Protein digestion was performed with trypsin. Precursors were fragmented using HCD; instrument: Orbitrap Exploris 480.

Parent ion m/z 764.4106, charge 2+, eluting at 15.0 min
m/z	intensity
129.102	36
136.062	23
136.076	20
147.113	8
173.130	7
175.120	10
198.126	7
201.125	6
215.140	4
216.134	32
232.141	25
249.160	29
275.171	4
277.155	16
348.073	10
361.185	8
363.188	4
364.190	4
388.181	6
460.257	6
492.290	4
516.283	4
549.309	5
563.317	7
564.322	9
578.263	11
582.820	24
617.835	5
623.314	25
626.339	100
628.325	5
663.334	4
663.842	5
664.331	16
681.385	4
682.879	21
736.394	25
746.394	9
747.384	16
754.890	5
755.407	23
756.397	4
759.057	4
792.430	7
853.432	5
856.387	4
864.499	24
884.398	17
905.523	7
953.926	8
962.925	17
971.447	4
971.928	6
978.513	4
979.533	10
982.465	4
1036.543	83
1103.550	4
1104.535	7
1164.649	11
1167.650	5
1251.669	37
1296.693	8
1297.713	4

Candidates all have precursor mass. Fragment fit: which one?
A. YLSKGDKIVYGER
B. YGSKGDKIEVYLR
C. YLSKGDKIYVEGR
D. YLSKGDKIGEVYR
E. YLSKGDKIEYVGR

Candidate C, YLSKGDKIYVEGR. The number of matched b and y ions is 20 for A, 2 for B, 23 for C, 18 for D and 20 for E.

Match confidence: very strong, 99%
Interpreted peaks:
626.339: y(11)^2
1036.543: y(9)
1251.669: y(11)
216.134: internal SK
249.160: a(2)
623.314: y(5)
232.141: y(2)
736.394: y(6)
864.499: y(7)
582.820: y(10)^2
755.407: prec-H2O^2
682.879: y(12)^2
136.076: imm. Y
277.155: b(2)
664.331: b(6)
1164.649: y(10)
979.533: y(8)
175.120: y(1)
1296.693: b(11)
361.185: y(3)
173.130: internal LS-CO
198.126: internal SK-H2O
792.430: b(7)
905.523: b(8)
460.257: y(4)
201.125: internal LS
617.835: y(11)-NH3^2
1167.650: b(10)
549.309: b(5)
492.290: b(4)
364.190: b(3)